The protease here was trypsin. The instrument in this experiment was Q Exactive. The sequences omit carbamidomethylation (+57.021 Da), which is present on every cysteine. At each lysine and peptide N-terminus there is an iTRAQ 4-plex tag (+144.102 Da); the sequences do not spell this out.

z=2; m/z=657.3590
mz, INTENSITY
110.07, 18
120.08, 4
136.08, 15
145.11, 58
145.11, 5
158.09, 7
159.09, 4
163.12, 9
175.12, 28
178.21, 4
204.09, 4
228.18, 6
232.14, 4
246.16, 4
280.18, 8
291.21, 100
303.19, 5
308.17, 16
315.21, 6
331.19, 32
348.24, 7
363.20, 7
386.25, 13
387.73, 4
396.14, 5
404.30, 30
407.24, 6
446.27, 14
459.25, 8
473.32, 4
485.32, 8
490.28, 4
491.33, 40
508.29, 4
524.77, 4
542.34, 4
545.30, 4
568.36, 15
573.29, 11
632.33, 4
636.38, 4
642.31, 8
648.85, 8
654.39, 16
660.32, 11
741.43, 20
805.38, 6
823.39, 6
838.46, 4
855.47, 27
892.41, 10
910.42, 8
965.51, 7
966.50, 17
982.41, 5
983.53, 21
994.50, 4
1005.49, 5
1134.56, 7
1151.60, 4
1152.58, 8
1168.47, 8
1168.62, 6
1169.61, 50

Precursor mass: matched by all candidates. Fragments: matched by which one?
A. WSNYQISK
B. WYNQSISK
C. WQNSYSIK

It is C, WQNSYSIK. Totals of matched b and y ions: 5 for A, 5 for B and 13 for C.

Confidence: confident, 99%
Annotated peaks: 136.08 Y immonium; 145.11 tag ion; 159.09 W immonium; 291.21 y1; 303.19 a1; 331.19 b1; 404.30 y2; 459.25 b2; 473.32 y3-18; 491.33 y3; 545.30 a3; 573.29 b3; 636.38 y4-18; 642.31 b4-18; 648.85 precursor-17(2+); 654.39 y4; 660.32 b4; 741.43 y5; 805.38 b5-18; 823.39 b5; 855.47 y6; 892.41 b6-18; 910.42 b6; 965.51 y7-18; 966.50 y7-17; 983.53 y7; 1005.49 b7-18